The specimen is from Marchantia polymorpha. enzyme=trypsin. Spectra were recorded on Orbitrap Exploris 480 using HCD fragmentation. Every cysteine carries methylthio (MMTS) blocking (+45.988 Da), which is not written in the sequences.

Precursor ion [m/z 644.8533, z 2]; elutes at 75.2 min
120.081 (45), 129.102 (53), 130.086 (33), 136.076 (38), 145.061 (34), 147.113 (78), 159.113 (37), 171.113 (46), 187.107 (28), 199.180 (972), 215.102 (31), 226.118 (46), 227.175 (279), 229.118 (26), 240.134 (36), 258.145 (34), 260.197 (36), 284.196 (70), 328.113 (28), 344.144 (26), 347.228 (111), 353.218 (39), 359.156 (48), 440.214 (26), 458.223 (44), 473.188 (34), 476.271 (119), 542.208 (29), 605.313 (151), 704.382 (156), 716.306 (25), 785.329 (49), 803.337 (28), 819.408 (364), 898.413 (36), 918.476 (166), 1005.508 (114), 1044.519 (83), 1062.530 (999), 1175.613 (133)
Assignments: y1 (147.113), y2 (260.197), y3 (347.228), y4 (476.271), y5 (605.313), y6 (704.382), y7 (819.408), y8 (918.476), y9 (1005.508), y10 (1062.530), y11 (1175.613), b2 (227.175), b3 (284.196), y1-H2O (129.102), y1-NH3 (130.086), y10-H2O (1044.519), b4-H2O (353.218), a2 (199.180), int(GS) (145.061), int(SV-CO) (159.113), int(LG) (171.113), int(SV) (187.107), int(VD) (215.102), int(VE) (229.118), int(LGS-H2O) (240.134), int(LGS) (258.145), int(DVE) (344.144), int(GSVD) (359.156), int(DVEE) (473.188)
Rank 1: LLGSVDVEESIK - secure, 99%
Formula: C56H97N13O21
Calculated monoisotopic mass: 1287.6922 Da
Bonds covered: 11 of 11
From protein: Mg-protoporphyrin IX chelatase (AXG93_93s1460, A0A176WSA2)
Position in protein: 200-211
Precursor neutral mass: 1287.692 Da
Order taken from the database: none